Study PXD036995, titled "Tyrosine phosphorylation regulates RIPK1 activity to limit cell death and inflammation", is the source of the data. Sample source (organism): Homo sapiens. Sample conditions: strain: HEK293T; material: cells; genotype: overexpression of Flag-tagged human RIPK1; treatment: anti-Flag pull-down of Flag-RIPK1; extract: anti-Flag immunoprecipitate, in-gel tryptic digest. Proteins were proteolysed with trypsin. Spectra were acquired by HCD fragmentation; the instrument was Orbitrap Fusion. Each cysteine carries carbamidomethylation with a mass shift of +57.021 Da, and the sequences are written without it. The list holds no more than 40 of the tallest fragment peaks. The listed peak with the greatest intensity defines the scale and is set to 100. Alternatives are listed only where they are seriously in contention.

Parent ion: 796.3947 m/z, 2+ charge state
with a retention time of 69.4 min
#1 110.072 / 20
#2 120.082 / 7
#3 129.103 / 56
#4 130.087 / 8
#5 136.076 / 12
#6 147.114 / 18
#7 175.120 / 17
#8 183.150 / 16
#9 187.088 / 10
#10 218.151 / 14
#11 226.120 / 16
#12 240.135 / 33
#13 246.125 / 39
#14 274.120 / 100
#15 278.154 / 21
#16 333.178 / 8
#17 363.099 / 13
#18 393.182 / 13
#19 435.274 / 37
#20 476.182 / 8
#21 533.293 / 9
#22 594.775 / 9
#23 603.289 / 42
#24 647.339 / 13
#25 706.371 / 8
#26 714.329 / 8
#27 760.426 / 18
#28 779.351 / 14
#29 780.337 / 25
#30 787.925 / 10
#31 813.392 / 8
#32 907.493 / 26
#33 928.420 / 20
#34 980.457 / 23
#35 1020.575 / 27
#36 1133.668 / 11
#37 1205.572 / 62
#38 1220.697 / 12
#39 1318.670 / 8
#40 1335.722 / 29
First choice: SWLPQNCTLVDMK
Confidence in the match: probable, 90%
Mods: only the fixed ones
Precursor error: +13.4 ppm
Explained intensity: 49%
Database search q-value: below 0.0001
Species: Homo sapiens
Order taken from the database: S1-W2, P4-Q5, N6-V10
Fragment ions:
129.103	y1-H2O
130.087	y1-NH3
147.114	y1
226.120	internal-PQ
246.125	a2
274.120	b2
278.154	y2
393.182	y3
594.775	y10-NH3^2+
603.289	y10^2+
714.329	internal-PQNCTL
980.457	y8
1205.572	y10